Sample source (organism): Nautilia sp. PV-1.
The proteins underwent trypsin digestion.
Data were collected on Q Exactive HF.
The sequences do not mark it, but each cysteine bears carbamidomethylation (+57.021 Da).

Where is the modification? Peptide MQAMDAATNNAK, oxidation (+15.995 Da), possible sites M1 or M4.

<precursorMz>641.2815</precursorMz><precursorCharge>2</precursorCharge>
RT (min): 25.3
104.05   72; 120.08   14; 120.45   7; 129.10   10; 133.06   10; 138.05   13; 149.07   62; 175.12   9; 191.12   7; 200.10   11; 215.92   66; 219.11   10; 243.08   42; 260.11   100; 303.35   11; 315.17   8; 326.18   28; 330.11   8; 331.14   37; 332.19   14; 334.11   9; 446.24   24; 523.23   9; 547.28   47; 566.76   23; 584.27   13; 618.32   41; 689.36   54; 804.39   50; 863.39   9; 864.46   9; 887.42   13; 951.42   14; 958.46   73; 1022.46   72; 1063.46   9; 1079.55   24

The residue carrying it is M4: MQAM[+15.9949]DAATNNAK. The modification must be on M4, not on M1, to fit b2+ at 260.11, b3+ at 331.14 and y10+ at 1022.46.

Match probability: 99%
Annotated peaks: 260.11 is b2+ | 958.46 is y10-CH4SO+ | 104.05 is imm M | 1022.46 is y10+ | 689.36 is y7+ | 804.39 is y8+ | 547.28 is y5+ | 243.08 is b2-NH3+ | 618.32 is y6+ | 331.14 is b3+ | 446.24 is y4+ | 566.76 is y11-H2O++ | 951.42 is y9+ | 332.19 is y3+ | 887.42 is y9-CH4SO+ | 200.10 is int. QA | 129.10 is y1-H2O+ | 334.11 is int. AM[+15.9949]D | 315.17 is y3-NH3+